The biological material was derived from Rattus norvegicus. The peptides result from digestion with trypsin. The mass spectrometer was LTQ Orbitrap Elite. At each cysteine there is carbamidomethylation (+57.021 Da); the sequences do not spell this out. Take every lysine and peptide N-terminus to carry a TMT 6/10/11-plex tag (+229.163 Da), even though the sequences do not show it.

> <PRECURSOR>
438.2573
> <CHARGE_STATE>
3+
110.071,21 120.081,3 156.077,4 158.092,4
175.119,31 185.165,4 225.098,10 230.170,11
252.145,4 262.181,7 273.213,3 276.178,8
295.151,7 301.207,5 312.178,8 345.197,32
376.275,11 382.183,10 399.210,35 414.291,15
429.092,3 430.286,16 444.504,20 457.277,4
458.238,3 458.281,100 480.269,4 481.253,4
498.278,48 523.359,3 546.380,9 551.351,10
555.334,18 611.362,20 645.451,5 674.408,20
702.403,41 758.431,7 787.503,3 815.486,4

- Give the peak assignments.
  175.119 = y1+ +R, 312.178 = y2+ +H, 399.210 = y3+ +S, 498.278 = y4+ +V, 611.362 = y5+ +I, 758.431 = y6+ +F, 345.197 = b1+ +D, 458.281 = b2+ +L, 555.334 = b3+ +P, 702.403 = b4+ +F, 815.486 = b5+ +I, 158.092 = y1-NH3+, 295.151 = y2-NH3+, 382.183 = y3-NH3+, 480.269 = y4-H2O+, 481.253 = y4-NH3+, 430.286 = a2+, 674.408 = a4+, 225.098 = SH internal, 110.071 = imm H, 120.081 = imm F, 230.170 = intact tag

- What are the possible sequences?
  1. DLPFIVSHR (0.99)

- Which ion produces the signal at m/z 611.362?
  m/z: 611.362 | Ion: y5+ | Description: the last 5 residues (IVSHR), charge 1+